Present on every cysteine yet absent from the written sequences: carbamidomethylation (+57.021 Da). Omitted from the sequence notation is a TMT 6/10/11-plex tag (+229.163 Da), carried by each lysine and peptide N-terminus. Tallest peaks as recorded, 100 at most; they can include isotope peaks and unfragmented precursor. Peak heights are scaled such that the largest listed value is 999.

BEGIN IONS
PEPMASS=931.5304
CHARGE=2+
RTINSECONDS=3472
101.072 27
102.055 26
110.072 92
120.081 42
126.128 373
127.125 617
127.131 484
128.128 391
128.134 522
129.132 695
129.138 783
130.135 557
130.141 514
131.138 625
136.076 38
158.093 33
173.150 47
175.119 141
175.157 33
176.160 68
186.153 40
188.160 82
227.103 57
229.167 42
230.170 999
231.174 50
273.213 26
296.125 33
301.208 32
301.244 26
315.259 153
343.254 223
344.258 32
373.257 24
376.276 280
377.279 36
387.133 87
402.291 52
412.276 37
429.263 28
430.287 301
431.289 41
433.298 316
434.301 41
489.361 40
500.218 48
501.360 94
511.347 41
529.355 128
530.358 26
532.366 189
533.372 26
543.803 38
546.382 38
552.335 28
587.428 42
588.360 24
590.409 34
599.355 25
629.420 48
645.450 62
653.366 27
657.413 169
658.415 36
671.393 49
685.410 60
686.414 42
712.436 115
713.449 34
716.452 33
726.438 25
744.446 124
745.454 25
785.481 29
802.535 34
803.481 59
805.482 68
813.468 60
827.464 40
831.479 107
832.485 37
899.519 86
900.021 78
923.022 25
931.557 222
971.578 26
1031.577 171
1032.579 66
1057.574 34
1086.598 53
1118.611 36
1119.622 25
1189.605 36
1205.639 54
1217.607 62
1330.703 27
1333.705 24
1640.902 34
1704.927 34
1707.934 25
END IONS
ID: LSVQSSPECIVGK [secure, 99%]
PTMs: only the fixed ones
Precursor error: +4.2 ppm
Intensity explained: 83%
Cleavages seen: 11 of 12
Protein match: Coagulation factor XIII A chain (F13a1, Q8BH61)
Residues: 145-157
Neutral mass: 1861.046 Da
Order not fixed by the main ion series: P7-E8
Fragment assignments: y(1) (376.276) | y(2) (433.298) | y(3) (532.366) | y(4) (645.450) | y(5) (805.482) | y(7) (1031.577) | y(8) (1118.611) | y(9) (1205.639) | y(10) (1333.705) | b(1) (343.254) | b(2) (430.287) | b(3) (529.355) | b(4) (657.413) | b(5) (744.446) | b(6) (831.479) | b(8) (1057.574) | b(9) (1217.607) | b(2)-H2O (412.276) | b(3)-H2O (511.347) | b(5)-H2O (726.438) | b(6)-H2O (813.468) | a(1) (315.259) | a(2) (402.291) | a(3) (501.360) | a(4) (629.420) | a(5) (716.452) | a(6) (803.481) | a(9) (1189.605) | prec-NH3^2 (923.022) | internal-PE (227.103) | internal-PEC (387.133) | internal-PECI (500.218) | imm Q (101.072) | imm E (102.055) | intact tag (230.170) | reporter ion (126.128) | reporter ion (127.125) | reporter ion (127.131) | reporter ion (128.128) | reporter ion (128.134) | reporter ion (129.132) | reporter ion (129.138) | reporter ion (130.135) | reporter ion (130.141) | reporter ion (131.138) | intact tag+i (231.174) | b(1)+i (344.258) | y(1)+i (377.279) | b(2)+i (431.289) | y(2)+i (434.301) | b(3)+i (530.358) | y(3)+i (533.372) | b(4)+i (658.415) | b(5)+i (745.454) | b(6)+i (832.485) | y(7)+i (1032.579) | y(8)+i (1119.622)

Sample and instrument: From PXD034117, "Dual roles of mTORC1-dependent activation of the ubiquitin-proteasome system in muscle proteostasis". Organism of origin: Mus musculus. Proteomics of mouse muscle with chronic mTORC1 stimulation through muscle-specific Tsc1 deletion, with or without PKB/Akt stimulation, compared with controls. The study tests how mTORC1 drives ubiquitin-proteasome system stimulation and muscle atrophy. Conditions of this sample: material: skeletal muscle. Proteolysis: trypsin. Data acquired on Q Exactive HF.